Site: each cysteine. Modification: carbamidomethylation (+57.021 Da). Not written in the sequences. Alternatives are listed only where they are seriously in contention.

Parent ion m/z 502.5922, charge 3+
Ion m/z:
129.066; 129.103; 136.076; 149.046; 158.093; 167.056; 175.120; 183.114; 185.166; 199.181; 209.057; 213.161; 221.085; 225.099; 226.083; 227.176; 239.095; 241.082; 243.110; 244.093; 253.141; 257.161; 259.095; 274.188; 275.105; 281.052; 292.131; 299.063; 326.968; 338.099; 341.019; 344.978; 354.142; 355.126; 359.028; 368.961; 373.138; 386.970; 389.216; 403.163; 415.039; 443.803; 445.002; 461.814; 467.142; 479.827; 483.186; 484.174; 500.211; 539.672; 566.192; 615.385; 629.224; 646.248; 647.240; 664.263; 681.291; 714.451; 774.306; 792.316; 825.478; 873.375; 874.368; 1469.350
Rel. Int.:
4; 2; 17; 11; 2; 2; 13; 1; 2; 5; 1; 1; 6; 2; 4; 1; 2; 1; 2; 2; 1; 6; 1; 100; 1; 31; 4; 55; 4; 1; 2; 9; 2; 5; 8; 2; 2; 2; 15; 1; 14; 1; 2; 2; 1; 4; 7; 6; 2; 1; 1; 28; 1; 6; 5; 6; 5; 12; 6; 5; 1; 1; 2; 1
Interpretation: QNQ(+0.98)EYQVLLDVR
P(correct): 0.90
Alternative assignments: QN(+0.98)QEYQVLLDVR (confidence 0.10)
Too few site-determining ions to place the modification firmly.
Mods: deamidation on Q3; Elemental formula: C65H104N18O23; Calculated mass: 1504.7522 Da; Mass error: +1.7 ppm; Share of listed intensity explained: 59%; Bond coverage: 7 of 11; Neutral mass: 1504.755 Da
Peak assignments under the best match:
136.076	immonium Y
158.093	y1-NH3
175.120	y1
185.166	internal-VL-CO
199.181	internal-LL-CO
213.161	internal-VL
225.099	b2-H2O
226.083	b2-NH3
227.176	internal-LL
241.082	internal-Q(+0.98)E-H2O
243.110	b2
244.093	internal-NQ(+0.98)
257.161	y2-NH3
259.095	internal-Q(+0.98)E
274.188	y2
292.131	internal-YQ
354.142	b3-H2O
355.126	b3-NH3
373.138	internal-NQ(+0.98)E
389.216	y3
483.186	b4-H2O
484.174	b4-NH3
615.385	y5
646.248	b5-H2O
664.263	b5
714.451	y6
774.306	b6-H2O
792.316	b6
825.478	y7-NH3
873.375	b7-H2O
874.368	b7-NH3

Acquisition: The sample was taken from Homo sapiens. Digestion protease: trypsin. Fragmentation was carried out by HCD.